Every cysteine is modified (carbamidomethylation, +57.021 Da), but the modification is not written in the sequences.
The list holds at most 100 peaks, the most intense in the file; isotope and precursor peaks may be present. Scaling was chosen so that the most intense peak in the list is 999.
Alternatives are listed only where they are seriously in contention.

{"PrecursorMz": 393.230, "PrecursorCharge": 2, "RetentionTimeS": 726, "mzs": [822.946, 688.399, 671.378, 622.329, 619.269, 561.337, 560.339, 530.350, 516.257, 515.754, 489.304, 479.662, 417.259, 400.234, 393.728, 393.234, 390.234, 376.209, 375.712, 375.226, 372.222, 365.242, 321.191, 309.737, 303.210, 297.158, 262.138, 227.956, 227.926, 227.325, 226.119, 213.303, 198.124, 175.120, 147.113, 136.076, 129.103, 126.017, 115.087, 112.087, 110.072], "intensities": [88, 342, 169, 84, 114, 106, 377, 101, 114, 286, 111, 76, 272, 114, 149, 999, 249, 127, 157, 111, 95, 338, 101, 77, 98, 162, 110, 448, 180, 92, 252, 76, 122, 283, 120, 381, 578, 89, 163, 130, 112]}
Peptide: PQAVKDK
Probability correct: 0.99
Modified residues: none; Molecular formula: C34H60N10O11; Calculated monoisotopic mass: 784.4443 Da; Explained intensity: 35%; Bond coverage: 6 of 6; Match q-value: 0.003; Protein: (3R)-3-hydroxyacyl-CoA dehydrogenase (Hsd17b8, A0AAX6P9R6); Protein's organism: Heterocephalus glaber; Specificity: one end was not made by the enzyme; Order taken from the database: none
Fragment ions: 147.113: y1; 262.138: y2; 390.234: y3; 489.304: y4; 560.339: y5; 688.399: y6; 226.119: b2; 297.158: b3; 129.103: y1-18; 372.222: y3-18; 671.378: y6-17; 622.329: b6-17; 198.124: a2; 561.337: y5 isotope

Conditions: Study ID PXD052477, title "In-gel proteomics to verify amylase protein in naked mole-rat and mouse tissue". Organisms in this study: Mus musculus and Heterocephalus glaber. Experimental condition: extract: in-gel tryptic digest. The digesting enzyme was trypsin. Peptides were fragmented with HCD and the spectra were recorded on Orbitrap Exploris 480.